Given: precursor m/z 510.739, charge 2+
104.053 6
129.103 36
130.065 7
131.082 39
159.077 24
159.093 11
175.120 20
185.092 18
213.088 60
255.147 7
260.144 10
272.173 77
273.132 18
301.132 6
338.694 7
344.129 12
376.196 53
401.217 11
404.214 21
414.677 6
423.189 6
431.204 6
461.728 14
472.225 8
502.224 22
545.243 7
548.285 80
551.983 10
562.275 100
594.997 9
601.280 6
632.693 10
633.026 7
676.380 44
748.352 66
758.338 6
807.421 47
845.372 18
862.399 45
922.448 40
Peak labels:
ion	m/z
y1	175.120
y3	376.196
y4	562.275
y5	748.352
y6	862.399
b2	159.077
y4-NH3++	273.132
y6-NH3	845.372
y6-NH3++	423.189
a2	131.082
parent-NH3++	502.224
int NW	301.132
imm(W)	159.093
Ranked matches:
1) SANWWSNR [0.99]
Modified residues: none
Chemical formula: C45H61N15O13

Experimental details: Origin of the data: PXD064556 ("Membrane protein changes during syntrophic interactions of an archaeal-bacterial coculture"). Organisms in this study: Nitratidesulfovibrio vulgaris str. Hildenborough and Methanococcus maripaludis S2. Recorded for this sample: material: whole cells; medium: CCMA medium, anaerobic, 37 °C; time: stationary phase. The protease here was trypsin. Spectra were recorded on Orbitrap Exploris 480 using HCD fragmentation.